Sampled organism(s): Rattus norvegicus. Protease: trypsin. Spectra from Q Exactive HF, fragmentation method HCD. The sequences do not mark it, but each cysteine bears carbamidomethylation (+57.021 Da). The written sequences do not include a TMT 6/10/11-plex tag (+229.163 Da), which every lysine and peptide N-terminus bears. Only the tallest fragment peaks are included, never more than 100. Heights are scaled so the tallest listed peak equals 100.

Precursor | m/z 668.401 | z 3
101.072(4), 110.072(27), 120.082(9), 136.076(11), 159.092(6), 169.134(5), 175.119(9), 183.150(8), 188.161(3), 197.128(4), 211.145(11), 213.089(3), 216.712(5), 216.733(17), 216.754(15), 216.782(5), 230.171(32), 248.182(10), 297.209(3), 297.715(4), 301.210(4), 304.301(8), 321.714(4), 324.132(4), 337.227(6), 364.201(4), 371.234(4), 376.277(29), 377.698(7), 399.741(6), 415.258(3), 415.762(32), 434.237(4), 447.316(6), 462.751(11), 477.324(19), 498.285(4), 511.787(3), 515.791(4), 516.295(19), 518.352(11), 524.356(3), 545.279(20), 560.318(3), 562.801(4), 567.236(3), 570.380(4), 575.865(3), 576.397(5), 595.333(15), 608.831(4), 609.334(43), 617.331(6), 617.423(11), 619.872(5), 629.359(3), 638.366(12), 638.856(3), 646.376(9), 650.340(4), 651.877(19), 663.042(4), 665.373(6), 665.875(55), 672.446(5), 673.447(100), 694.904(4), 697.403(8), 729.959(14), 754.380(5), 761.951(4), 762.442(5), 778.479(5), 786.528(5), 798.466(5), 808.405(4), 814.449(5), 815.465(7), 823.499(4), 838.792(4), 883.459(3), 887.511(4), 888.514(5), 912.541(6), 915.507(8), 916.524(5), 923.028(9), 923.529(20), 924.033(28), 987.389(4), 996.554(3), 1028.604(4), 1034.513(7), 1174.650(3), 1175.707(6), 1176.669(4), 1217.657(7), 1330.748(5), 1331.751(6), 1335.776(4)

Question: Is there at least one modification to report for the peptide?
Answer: No, none.

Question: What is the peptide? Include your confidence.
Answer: AEDKEWIPVTK
Match confidence: 0.99

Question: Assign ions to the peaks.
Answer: 376.277 = y1 +K, 477.324 = y2 +T, 576.397 = y3 +V, 673.447 = y4 +P, 337.227 = y4²⁺, 786.528 = y5 +I, 729.959 = y8²⁺ +KEW, 301.210 = b1 +A, 545.279 = b3 +ED, 516.295 = b5²⁺ +KE, 1217.657 = b6 +W, 609.334 = b6²⁺, 1330.748 = b7 +I, 665.875 = b7²⁺, 814.449 = b10²⁺ +PVT, 778.479 = y9-H2O²⁺, 159.092 = imm W, 230.171 = intact tag, 1331.751 = b7 13C

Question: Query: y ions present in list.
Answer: y1, y2, y3, y4, y5 and y8.